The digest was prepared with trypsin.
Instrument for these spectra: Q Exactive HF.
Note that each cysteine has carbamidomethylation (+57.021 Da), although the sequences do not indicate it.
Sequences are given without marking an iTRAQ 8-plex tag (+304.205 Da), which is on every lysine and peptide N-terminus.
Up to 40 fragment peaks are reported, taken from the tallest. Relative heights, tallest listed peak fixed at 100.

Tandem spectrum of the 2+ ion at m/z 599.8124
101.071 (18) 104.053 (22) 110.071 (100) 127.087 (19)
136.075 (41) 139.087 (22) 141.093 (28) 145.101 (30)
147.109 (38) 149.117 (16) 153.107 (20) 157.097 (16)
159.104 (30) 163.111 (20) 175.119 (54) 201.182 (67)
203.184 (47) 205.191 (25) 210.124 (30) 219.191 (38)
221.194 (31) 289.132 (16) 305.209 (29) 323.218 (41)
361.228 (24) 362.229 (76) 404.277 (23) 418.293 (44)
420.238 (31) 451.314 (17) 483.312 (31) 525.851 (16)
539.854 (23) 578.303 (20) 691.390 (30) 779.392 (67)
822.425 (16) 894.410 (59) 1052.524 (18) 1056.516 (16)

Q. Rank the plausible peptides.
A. DASLMAMR, probability 0.95

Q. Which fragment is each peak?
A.
mz,ion
779.392,y7
175.119,y1
420.238,b1
691.390,b4
305.209,whole tag
104.053,immonium M
578.303,b3
822.425,b5
289.132,y2-NH3

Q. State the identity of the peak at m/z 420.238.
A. Peak at m/z 420.238, assigned b1: the first residue (D), charge 1+.

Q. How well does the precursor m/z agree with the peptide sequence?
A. Error -4.2 ppm vs. calculated m/z 599.8149.